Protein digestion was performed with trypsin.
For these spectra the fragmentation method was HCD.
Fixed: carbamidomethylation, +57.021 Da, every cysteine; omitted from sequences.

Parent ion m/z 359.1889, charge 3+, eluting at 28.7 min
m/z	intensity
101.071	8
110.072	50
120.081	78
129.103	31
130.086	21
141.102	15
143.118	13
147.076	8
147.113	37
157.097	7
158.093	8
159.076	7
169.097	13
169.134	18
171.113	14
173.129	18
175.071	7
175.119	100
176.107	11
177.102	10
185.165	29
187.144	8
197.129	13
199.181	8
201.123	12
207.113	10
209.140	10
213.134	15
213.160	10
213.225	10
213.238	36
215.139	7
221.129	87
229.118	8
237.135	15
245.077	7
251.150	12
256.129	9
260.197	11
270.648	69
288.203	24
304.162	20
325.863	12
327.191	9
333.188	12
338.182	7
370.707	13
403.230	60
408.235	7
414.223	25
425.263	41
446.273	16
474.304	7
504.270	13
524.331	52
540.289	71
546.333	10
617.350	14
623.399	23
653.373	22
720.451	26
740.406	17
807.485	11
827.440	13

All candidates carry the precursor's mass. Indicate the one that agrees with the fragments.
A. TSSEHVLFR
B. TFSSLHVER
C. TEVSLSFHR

Candidate B: TFSSLHVER.

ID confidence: confident
Labelled peaks:
110.072 → imm. H
120.081 → imm. F
147.076 → internal-SS-CO
158.093 → y1-NH3
173.129 → internal-SL-CO
175.071 → internal-SS
175.119 → y1
201.123 → internal-SL
209.140 → internal-HV-CO
221.129 → a2
229.118 → internal-VE
237.135 → internal-HV
251.150 → internal-LH
270.648 → y4++
304.162 → y2
327.191 → y5++
338.182 → internal-SLH
370.707 → y6++
403.230 → y3
414.223 → y7++
540.289 → y4
653.373 → y5
740.406 → y6
827.440 → y7
Probably co-isolated: TPASPVVHIR [z=3] - y2 288.203, y3 425.263, y4 524.331, y5 623.399, y6 720.451, y7 807.485